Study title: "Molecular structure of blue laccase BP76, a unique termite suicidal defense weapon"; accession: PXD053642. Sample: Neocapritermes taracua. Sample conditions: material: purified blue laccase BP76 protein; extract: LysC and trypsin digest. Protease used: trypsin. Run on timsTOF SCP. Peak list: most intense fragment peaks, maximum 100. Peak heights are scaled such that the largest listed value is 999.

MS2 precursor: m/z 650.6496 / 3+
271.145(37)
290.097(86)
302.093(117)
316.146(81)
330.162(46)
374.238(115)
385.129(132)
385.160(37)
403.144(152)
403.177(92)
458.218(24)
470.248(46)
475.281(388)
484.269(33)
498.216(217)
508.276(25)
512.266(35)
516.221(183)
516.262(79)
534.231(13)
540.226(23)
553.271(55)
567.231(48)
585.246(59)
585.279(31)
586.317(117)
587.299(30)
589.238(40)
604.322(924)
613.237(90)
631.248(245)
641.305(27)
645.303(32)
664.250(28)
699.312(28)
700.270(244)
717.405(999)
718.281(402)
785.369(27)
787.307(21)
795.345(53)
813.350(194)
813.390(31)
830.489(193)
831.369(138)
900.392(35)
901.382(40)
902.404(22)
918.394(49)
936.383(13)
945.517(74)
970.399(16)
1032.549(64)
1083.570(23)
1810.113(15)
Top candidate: N(+0.98)GETLDSISSN(+0.98)LLETNLK (99%)
Formula: C81H136N20O35 | Theoretical neutral mass: 1948.9477 Da | Precursor mass error: -10.6 ppm | Explained intensity: 86% | Cleavages seen: 13 of 17 | Order not shown by the fragments: N1-E3, N16-K18
Fragment annotation:
internal SSN(+0.98): 290.10
b3: 302.09
internal LDS: 316.15
internal TLD: 330.16
y3: 374.24
b4-H2O: 385.13
b4: 403.14
internal DSIS: 403.18
internal LETN: 458.22
y4: 475.28
b5-H2O: 498.22
b5: 516.22
y5-H2O: 586.32
y5-NH3: 587.30
y5: 604.32
b6-H2O: 613.24
b6: 631.25
b7-H2O: 700.27
y6: 717.41
b7: 718.28
b8-H2O: 813.35
y7: 830.49
b8: 831.37
b9-H2O: 900.39
b9-NH3: 901.38
b9: 918.39
y8: 945.52
y9: 1032.55